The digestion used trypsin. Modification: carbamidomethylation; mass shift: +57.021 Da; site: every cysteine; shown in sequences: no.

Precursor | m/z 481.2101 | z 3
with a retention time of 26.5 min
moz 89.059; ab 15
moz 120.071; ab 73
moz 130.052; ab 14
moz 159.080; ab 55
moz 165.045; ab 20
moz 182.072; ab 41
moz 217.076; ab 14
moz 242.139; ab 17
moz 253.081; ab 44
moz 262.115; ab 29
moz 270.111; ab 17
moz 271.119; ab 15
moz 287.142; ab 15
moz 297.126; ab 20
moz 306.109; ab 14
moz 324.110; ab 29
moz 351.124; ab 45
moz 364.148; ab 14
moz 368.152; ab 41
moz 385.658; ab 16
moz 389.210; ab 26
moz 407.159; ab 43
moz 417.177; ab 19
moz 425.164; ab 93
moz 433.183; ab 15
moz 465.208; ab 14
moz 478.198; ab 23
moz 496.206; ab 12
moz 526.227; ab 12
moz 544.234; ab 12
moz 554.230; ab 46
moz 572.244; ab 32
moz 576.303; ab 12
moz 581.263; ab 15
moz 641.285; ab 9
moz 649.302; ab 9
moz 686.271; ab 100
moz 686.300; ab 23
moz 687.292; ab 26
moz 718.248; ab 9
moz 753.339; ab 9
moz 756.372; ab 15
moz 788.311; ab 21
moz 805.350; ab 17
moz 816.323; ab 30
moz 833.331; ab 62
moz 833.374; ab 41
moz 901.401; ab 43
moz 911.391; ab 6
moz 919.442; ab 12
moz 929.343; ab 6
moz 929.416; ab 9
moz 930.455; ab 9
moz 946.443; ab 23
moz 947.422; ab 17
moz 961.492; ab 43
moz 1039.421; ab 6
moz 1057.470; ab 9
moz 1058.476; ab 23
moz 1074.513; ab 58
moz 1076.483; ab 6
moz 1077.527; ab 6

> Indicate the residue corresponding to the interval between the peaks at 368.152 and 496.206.
The gap amounts to 128.054; the matching residue is glutamine (Q) at residue mass 128.059.

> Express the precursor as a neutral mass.
1440.608 Da, obtained as 3 × (m/z − 1.00728).

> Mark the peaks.
| m/z | ion |
|---|---|
| 368.152 | y2 |
| 496.206 | y3 |
| 756.372 | y5 |
| 425.164 | b4 |
| 572.244 | b5 |
| 686.300 | b6 |
| 833.374 | b7 |
| 417.177 | b7²⁺ |
| 946.443 | b8 |
| 1074.513 | b9 |
| 306.109 | b3-H2O |
| 407.159 | b4-H2O |
| 554.230 | b5-H2O |
| 816.323 | b7-NH3 |
| 929.416 | b8-NH3 |
| 465.208 | b8-NH3²⁺ |
| 1057.470 | b9-NH3 |
| 805.350 | a7 |

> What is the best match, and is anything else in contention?
DHATFNFLQWY 99%

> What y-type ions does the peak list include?
y2, y3 and y5.

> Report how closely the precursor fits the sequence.
Theoretical m/z = 481.2227, thus error = -26.2 ppm.

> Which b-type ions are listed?
b4, b5, b6, b7, b8 and b9.